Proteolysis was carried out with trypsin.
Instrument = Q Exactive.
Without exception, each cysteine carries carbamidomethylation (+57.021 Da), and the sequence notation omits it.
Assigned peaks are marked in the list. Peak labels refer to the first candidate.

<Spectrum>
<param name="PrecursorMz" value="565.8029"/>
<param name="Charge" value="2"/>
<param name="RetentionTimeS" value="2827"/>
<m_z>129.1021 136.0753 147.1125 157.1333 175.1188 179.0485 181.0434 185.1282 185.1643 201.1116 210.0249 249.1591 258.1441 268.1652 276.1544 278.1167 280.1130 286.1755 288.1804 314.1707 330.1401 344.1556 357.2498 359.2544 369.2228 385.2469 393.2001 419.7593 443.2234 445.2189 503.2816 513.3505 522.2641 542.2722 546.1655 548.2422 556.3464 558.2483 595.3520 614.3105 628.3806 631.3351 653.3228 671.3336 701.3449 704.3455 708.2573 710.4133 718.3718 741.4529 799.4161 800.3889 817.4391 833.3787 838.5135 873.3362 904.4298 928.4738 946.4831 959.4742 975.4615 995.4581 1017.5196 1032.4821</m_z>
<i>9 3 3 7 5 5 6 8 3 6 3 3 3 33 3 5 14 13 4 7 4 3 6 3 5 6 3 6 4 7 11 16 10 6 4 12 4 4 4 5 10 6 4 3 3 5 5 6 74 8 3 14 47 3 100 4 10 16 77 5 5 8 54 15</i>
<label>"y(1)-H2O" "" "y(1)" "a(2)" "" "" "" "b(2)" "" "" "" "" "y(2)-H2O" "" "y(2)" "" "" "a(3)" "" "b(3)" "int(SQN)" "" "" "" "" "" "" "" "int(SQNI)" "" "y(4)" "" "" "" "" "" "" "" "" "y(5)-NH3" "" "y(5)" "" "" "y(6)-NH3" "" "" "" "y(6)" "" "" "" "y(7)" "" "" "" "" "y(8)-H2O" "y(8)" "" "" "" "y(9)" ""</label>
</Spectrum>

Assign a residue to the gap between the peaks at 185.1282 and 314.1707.
Delta = 129.0425; match: glutamate (E) (residue mass 129.0426).

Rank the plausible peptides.
LAEVSQNIEK
Reliability: 90%

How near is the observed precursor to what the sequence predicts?
The theoretical m/z is 565.8062, which gives an error of -5.9 ppm.

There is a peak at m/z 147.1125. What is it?
The peak at m/z 147.1125 is assigned to y(1), which represents the last residue (K), charge 1+.

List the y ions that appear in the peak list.
y1, y2, y4, y5, y6, y7, y8 and y9.

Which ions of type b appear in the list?
b2 and b3.